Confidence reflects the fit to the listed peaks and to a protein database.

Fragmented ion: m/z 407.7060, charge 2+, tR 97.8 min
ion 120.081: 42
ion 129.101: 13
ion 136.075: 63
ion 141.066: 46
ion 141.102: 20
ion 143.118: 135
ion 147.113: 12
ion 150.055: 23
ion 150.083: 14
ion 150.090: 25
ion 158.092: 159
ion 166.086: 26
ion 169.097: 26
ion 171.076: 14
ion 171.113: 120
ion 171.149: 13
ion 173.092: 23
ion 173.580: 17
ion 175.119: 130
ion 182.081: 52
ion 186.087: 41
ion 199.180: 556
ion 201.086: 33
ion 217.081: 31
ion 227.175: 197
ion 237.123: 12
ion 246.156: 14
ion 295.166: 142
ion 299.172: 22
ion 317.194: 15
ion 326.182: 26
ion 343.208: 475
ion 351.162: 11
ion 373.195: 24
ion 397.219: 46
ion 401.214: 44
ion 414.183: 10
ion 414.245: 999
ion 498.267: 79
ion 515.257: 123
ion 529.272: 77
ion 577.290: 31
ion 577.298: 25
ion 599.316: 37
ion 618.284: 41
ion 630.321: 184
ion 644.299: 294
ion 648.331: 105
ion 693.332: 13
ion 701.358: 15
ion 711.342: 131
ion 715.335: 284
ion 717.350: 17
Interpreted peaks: 143.12 a2; 158.09 y1-NH3; 171.11 b2; 175.12 y1; 246.16 y2; 326.18 y3-NH3; 343.21 y3; 515.26 y5; 644.30 y6; 715.34 y7
Ranked matches:
* VAEGDPAR	90%
PTMs: none
Theoretical neutral mass: 813.3981 Da
Error: -0.8 ppm
Matched intensity: 34%
Bond coverage: 6 of 7
Order taken from the database: G4-D5

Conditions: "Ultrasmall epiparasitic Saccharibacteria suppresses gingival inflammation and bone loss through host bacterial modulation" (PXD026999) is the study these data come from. Origin (species): Schaalia odontolytica. The study asks how association with the ultrasmall epibiont Saccharibacteria (TM7) changes its host bacterium Schaalia odontolytica XH001 and its ability to induce periodontal inflammation. Cell wall proteomes of XH001 cultures with and without the TM7 epibiont (5 biological replicates each) were compared by nanoLC-MS/MS. Cells grown 24 h in BHI; SDS boiling, freeze-thaw and washes to purify cell walls; mutanolysin release of cell wall proteins; FASP trypsin digestion; C18 cleanup; nanoLC-MS/MS on Orbitrap Fusion. Experimental condition: material: cell wall; medium: brain heart infusion (BHI) broth; time: 24 h growth; extract: mutanolysin-released cell wall proteins. Enzymatic digestion was performed using trypsin. The experiment used Orbitrap Fusion as its mass spectrometer.